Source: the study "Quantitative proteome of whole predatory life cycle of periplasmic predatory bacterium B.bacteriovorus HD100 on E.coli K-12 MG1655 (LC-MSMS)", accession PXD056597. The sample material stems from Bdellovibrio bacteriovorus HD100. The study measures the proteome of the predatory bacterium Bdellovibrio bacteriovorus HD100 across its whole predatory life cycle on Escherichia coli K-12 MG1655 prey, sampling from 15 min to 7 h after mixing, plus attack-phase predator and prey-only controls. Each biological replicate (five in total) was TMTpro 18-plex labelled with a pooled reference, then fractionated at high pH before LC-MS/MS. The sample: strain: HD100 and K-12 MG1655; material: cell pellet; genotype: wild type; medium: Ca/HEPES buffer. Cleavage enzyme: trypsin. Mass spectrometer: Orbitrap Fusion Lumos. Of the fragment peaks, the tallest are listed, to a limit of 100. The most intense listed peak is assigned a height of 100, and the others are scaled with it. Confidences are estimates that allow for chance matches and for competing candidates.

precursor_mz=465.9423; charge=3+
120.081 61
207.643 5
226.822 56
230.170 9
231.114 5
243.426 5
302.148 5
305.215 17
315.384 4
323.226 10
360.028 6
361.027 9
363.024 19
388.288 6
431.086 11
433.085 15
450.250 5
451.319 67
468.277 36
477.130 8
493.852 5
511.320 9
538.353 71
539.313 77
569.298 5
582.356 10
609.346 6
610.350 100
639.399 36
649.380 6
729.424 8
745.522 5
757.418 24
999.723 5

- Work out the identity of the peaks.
  451.32 is y(1) +K[+304.2071] | 538.35 is y(2) +S | 639.40 is y(3) +T | 468.28 is b(1) +[+304.2071]-Y | 539.31 is b(2) +A | 610.35 is b(3) +A | 757.42 is b(4) +F | 511.32 is a(2) | 582.36 is a(3) | 729.42 is a(4) | 120.08 is imm(F) | 305.22 is tag ion

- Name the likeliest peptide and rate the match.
  1. [+304.2071]-YAAFTSK[+304.2071] - high, 99%

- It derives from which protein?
  Transcriptional regulator, AraC family (araC, Q6MPN7), residues 100 to 106.

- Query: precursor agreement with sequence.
  The error is -0.3 ppm relative to the theoretical m/z of 465.9424.

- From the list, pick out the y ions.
  y1, y2 and y3.